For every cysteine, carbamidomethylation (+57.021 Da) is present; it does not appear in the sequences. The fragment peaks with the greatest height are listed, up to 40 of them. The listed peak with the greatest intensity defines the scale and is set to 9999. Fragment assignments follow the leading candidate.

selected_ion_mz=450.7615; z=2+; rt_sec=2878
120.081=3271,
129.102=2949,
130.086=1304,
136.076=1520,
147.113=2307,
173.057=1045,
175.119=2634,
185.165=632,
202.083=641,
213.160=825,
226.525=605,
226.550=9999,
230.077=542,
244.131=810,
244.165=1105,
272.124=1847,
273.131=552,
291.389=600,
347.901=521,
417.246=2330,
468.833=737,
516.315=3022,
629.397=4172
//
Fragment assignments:
  175.12 y1 +R
  417.25 y3 +IE
  516.32 y4 +V
  629.40 y5 +L
  173.06 b2 +DG
  272.12 b3 +V
  244.13 a3
Potential peptides:
- DGVLVIER - very strong
Error: +0.9 ppm; Intensity explained: 36%; Protein: Uncharacterized protein (FOMPIDRAFT_1116789, S8FY17); Residues: 528-535; Measured neutral mass: 899.508 Da; Order taken from the database: D1-G2, I6-E7

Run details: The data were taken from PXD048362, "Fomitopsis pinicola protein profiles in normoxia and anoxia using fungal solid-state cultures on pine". Species sampled: Fomitopsis pinicola. Shotgun proteomics compared the brown-rot fungus Fomitopsis pinicola grown in solid-state culture on pine wood under normoxia (air) and anoxia (nitrogen). The aim was to characterise the molecular changes, including wood-degrading enzymes, induced by each atmosphere. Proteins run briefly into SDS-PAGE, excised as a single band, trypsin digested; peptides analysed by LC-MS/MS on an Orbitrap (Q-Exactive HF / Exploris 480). The protease used was trypsin. Note that the instrument was Orbitrap Exploris 480.